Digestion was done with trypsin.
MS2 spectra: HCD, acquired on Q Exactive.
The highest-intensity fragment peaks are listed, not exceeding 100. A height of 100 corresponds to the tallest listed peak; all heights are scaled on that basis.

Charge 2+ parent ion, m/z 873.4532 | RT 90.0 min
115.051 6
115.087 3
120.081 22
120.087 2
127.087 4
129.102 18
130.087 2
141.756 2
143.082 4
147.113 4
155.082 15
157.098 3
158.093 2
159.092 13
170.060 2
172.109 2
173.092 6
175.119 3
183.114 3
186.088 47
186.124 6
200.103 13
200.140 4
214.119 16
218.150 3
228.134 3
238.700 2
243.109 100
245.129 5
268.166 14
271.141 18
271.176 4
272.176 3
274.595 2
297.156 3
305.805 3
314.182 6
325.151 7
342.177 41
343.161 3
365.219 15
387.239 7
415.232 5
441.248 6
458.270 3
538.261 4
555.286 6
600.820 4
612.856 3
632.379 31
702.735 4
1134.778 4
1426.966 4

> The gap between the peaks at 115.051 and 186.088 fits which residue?
Observed difference: 71.037. Matching residue: alanine (A). Residue mass: 71.037.

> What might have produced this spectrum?
[Carbamyl]-AAGVNVEPFWPGLFAK - 85%

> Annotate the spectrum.
115.05 (b1) | 120.08 (imm(F)) | 127.09 (PG-CO internal) | 129.10 (y1-H2O) | 130.09 (y1-NH3) | 147.11 (y1) | 155.08 (PG internal) | 157.10 (GV internal) | 158.09 (a2) | 159.09 (imm(W)) | 186.09 (b2) | 186.12 (VN-CO internal) | 200.14 (y2-H2O) | 214.12 (VN internal) | 218.15 (y2) | 228.13 (AGV internal) | 243.11 (b3) | 245.13 (PF internal) | 268.17 (PGL internal) | 271.14 (GVN internal) | 314.18 (a4) | 325.15 (NVE-H2O internal) | 342.18 (b4) | 343.16 (NVE internal) | 365.22 (y3) | 415.23 (PGLF internal) | 538.26 (b6-NH3) | 555.29 (b6) | 632.38 (y6)

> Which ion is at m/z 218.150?
mz=218.150; ion=y2; description=the last 2 residues (AK), charge 1+

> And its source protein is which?
Large ribosomal subunit protein P1 (RPLP1, P05386), residues 34 to 49.